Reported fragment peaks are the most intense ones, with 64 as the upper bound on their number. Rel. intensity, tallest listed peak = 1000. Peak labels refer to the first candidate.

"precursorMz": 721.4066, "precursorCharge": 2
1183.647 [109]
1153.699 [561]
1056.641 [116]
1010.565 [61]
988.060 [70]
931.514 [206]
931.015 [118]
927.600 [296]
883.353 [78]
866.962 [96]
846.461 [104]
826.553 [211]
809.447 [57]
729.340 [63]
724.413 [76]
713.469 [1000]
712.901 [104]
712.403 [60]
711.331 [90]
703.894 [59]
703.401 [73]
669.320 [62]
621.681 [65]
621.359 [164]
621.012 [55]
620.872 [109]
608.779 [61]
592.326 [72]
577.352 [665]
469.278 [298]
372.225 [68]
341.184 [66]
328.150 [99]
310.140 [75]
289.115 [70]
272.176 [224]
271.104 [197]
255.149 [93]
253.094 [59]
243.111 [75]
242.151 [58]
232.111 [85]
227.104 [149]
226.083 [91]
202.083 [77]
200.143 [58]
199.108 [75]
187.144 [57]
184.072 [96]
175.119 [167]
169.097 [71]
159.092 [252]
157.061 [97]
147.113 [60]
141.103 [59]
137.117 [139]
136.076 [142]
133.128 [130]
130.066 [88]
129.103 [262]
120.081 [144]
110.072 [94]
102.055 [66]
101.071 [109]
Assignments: Imm-E (102.055); y1 (175.119); b3-H2O (184.072); internal PE-CO (199.108); b3 (202.083); internal PE (227.104); b4-H2O (271.104); b4 (289.115); internal PET-H2O (310.140); internal PET (328.150); y10++ (577.352); y11++ (620.872); b8-H2O (711.331); p-H2O++ (712.403); p-H2O++ M+1 (712.901); y6 (713.469); b8 (729.340); y7 (826.553); y8 (927.600); y9 (1056.641); y10 (1153.699)
Sequence: GGSSPETLPSLLKR (near certain, 99%)
Formula: C62H108N18O21
Precursor mass error: +3.5 ppm
Intensity explained: 49%
Source protein: Microtubule-actin cross-linking factor 1, isoforms 1/2/3/4/5 (MACF1, Q9UPN3)
Protein's organism: Homo sapiens
Precursor neutral mass: 1440.799 Da
Order not fixed by the main ion series: G1-S3, P9-K13

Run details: The sample material stems from Homo sapiens. Recorded for this sample: extract: whole proteome; method: triplex SILAC (light/medium/heavy), basic reversed-phase fractionation, Q Exactive; silac mix: light DMSO, medium lenalidomide 1 uM, heavy lenalidomide 10 uM; fraction: 08. The proteins were cleaved with trypsin. Tandem mass spectra were obtained by HCD.